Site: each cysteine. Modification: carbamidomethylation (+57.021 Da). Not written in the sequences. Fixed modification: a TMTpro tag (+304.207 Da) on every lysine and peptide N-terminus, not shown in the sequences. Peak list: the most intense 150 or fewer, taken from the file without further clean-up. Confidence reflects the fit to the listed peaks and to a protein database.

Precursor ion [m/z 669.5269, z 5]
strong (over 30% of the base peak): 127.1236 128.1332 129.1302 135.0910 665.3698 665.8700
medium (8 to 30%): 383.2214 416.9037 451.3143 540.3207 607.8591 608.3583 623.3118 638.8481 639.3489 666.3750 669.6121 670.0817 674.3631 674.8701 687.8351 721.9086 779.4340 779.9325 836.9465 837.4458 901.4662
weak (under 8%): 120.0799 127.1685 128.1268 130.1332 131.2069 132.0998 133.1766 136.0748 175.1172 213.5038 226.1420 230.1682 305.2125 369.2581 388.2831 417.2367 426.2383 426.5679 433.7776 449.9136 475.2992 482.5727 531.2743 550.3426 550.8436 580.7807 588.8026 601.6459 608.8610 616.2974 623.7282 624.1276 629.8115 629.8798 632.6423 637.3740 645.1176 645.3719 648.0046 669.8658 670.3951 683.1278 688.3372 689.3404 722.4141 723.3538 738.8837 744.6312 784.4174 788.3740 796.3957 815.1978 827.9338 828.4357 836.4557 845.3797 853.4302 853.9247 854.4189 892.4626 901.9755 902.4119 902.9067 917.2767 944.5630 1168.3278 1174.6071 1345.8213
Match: KET[Phospho]ES[Phospho]EAEDNLDDLEKHLR (high, 99%)
PTMs: phosphorylation on T3 and phosphorylation on S5
Elemental formula: C117[13C]21H228N30[15N]6O54P2
Theoretical neutral mass: 3342.6203 Da
Precursor error: -6.6 ppm
Matched intensity: 50%
Species: Homo sapiens
Neutral mass: 3342.598 Da
Stretches of unproven order: T3-E4, S5-E8, D9-N10, L14-L18
Peaks accounted for: 127.12 reporter | 129.13 reporter | 128.13 reporter | 665.37 y8²⁺ | 665.87 y8²⁺ M+1 | 666.38 y8²⁺ M+2 | 608.36 y7²⁺ M+1 | 607.86 y7²⁺ | 721.91 y9²⁺ | 687.84 b6-H3PO4²⁺ | 623.31 b5-H3PO4²⁺ | 722.41 y9²⁺ M+1 | 550.84 y6²⁺ M+1 | 723.35 b7-H3PO4²⁺ | 688.34 b6-H3PO4²⁺ M+1 | 588.80 b4²⁺ | 305.21 cleaved tag | 836.46 y11²⁺ | 608.86 y7²⁺ M+2 | 550.34 y6²⁺ | 128.13 reporter | 475.30 b3-H3PO4²⁺ | 433.78 b2²⁺ | 827.93 y11-NH3²⁺ | 369.26 b1²⁺ | 175.12 y1 | 130.13 reporter | 892.46 y12-NH3²⁺ | 845.38 b9-H3PO4²⁺ | 828.44 y11-NH3²⁺ M+1 | 902.41 b10-H3PO4²⁺ | 902.91 b10-H3PO4²⁺ M+1

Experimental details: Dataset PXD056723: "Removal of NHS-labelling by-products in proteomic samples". Organisms in this study: Homo sapiens and Bos taurus. The sample: strain: Expi293; material: cell line tryptic peptides; treatment: pooled quench conditions; extract: phosphopeptide enriched (Zr IMAC); pooled channels: Tris, hydroxylamine, methylamine quench. Digestion was done with trypsin. The mass spectrometer used was Orbitrap Ascend, with HCD as the fragmentation method.